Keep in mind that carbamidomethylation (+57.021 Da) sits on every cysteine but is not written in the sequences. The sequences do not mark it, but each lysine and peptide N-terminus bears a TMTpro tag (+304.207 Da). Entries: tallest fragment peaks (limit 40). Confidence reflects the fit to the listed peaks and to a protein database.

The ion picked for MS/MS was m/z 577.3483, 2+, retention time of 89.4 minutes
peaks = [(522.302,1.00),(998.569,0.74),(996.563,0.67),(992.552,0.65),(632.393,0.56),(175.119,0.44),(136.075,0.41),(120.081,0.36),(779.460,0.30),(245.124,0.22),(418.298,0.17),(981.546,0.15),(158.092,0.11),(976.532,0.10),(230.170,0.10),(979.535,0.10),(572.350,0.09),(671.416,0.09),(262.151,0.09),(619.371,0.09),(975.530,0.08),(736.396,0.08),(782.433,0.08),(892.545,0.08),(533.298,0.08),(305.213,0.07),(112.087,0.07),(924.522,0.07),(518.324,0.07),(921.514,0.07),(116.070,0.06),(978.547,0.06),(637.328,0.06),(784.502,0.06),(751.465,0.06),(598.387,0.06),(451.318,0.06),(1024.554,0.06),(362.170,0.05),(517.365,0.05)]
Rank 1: LVDFLSR
Confidence: high, 99%
PTMs: only the fixed ones; Calculated mass: 1152.6827 Da; Precursor error: -0.6 ppm; Matched intensity: 49%; Cleavages seen: 6 of 6; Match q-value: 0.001; Protein: Collagen alpha-3(VI) chain (COL6A3, P12111); Residues: 2698-2704; Protein's organism: Homo sapiens
Labelled peaks:
immonium R-NH3 112.087
immonium F 120.081
y1-NH3 158.092
y1 175.119
y2-NH3 245.124
y2 262.151
cleaved tag 305.213
int VDF 362.170
b1 418.298
b2 517.365
y4 522.302
b3 632.393
y5 637.328
y6 736.396
a4 751.465
b4 779.460
b5 892.545

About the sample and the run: The sample was taken from Homo sapiens. The protease here was trypsin. Instrument: Orbitrap Exploris 480, HCD.